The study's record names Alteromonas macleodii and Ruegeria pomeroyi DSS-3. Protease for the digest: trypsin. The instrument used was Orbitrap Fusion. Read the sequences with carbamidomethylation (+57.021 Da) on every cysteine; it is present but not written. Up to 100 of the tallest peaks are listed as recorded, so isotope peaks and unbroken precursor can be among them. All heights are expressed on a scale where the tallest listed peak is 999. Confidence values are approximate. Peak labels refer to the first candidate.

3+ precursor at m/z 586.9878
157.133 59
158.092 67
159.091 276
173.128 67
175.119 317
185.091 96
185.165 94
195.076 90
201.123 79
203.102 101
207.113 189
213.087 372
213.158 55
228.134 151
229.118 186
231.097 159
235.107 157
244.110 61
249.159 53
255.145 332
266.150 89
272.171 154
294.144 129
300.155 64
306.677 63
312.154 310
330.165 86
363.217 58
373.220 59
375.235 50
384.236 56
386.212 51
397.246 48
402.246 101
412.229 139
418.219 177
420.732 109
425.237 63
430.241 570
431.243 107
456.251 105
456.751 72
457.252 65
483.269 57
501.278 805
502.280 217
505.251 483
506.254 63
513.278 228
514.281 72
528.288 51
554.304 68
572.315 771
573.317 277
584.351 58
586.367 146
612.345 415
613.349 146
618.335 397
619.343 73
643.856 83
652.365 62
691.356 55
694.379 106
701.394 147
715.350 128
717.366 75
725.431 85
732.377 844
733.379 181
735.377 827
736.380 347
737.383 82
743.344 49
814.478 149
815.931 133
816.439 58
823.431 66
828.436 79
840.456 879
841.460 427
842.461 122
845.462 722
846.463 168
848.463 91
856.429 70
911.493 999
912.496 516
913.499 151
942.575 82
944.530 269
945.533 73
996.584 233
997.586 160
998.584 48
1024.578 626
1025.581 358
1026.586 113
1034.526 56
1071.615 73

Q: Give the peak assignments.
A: {"175.12": "y1", "272.17": "y2", "373.22": "y3", "430.24": "y4", "501.28": "y5", "572.32": "y6", "735.38": "y7", "848.46": "y8", "1034.53": "y10", "384.24": "b3", "513.28": "b4", "612.35": "b5", "306.68": "b5²⁺", "725.43": "b6", "363.22": "b6²⁺", "840.46": "b7", "420.73": "b7²⁺", "911.49": "b8", "456.25": "b8²⁺", "1024.58": "b9", "158.09": "y1-NH3", "255.15": "y2-NH3", "412.23": "y4-H2O", "207.11": "y4-NH3²⁺", "483.27": "y5-H2O", "554.30": "y6-H2O", "717.37": "y7-H2O", "823.43": "b7-NH3", "584.35": "a5", "996.58": "a9", "185.17": "int. VI-CO", "201.12": "int. EV-CO", "213.16": "int. VI", "228.13": "int. VQ", "229.12": "int. EV", "235.11": "int. YA", "300.16": "int. IDA", "431.24": "y4 M+1", "456.75": "b8²⁺ M+1", "457.25": "b8²⁺ M+2", "502.28": "y5 M+1", "514.28": "b4 M+1", "573.32": "y6 M+1", "613.35": "b5 M+1", "736.38": "y7 M+1", "737.38": "y7 M+2", "841.46": "b7 M+1", "842.46": "b7 M+2", "912.50": "b8 M+1", "913.50": "b8 M+2", "997.59": "a9 M+1", "998.58": "a9 M+2", "1025.58": "b9 M+1", "1026.59": "b9 M+2"}

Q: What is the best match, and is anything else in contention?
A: RVQEVIDAIYAAGTPR, confident

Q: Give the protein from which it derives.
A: Oxidoreductase, Gfo/Idh/MocA family (SPO0865, Q5LV37, Ruegeria pomeroyi), residues 313 to 328.

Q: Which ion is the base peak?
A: m/z 911.493 represents b8, namely the first 8 residues (RVQEVIDA), charge 1+.

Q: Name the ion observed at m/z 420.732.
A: m/z 420.732: b7²⁺, the first 7 residues (RVQEVID), charge 2+.

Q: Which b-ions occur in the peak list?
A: b3, b4, b5, b6, b7, b8 and b9.